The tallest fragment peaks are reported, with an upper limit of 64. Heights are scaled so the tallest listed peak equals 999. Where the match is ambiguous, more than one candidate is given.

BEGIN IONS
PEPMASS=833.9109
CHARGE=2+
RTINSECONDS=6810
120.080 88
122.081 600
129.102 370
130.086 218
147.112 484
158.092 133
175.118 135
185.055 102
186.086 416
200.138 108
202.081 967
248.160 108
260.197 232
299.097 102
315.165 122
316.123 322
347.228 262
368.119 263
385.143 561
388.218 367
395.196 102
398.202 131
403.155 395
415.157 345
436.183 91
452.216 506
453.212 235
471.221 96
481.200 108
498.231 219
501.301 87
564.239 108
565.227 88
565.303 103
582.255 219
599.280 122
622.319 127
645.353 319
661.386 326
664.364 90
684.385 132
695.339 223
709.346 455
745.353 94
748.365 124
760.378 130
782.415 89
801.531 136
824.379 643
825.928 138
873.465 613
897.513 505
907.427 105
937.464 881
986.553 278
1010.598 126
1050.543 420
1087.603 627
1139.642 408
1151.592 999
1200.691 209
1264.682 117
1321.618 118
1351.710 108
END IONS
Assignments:
* 147.112 = y1 +K
* 248.160 = y2 +T
* 395.196 = y3 +M(+15.99)
* 452.216 = y4 +G
* 565.303 = y5 +I
* 622.319 = y6 +G
* 709.346 = y7 +S
* 824.379 = y8 +D
* 937.464 = y9 +I
* 1050.543 = y10 +I
* 1151.592 = y11 +T
* 1264.682 = y12 +L
* 1351.710 = y13 +S
* 202.081 = b2 +SN
* 316.123 = b3 +N
* 403.155 = b4 +S
* 129.102 = y1-H2O
* 130.086 = y1-NH3
* 388.218 = y4-CH4SO
* 501.301 = y5-CH4SO
* 645.353 = y7-CH4SO
* 760.378 = y8-CH4SO
* 873.465 = y9-CH4SO
* 986.553 = y10-CH4SO
* 185.055 = b2-NH3
* 299.097 = b3-NH3
* 385.143 = b4-H2O
* 498.231 = b5-H2O
* 599.280 = b6-H2O
* 315.165 = internal-NSL
Peptide: SNNSLTIIDSGIGM(+15.99)TK
Confidence: 90%
Next best: n/a
Modified residues: oxidation on M14; Molecular formula: C68H119N19O27S; Calculated monoisotopic mass: 1665.8244 Da; Matched intensity: 59%; Cleavages seen: 14 of 15; Measured neutral mass: 1665.807 Da

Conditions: Recorded for this sample: organism: marine phytoplankton community (marine metagenome); material: seawater particulate biomass on GFF filter; setting: coastal Antarctic surface ocean, shipboard incubation; treatment: iron. Digestion: trypsin. The instrument used was Orbitrap Fusion.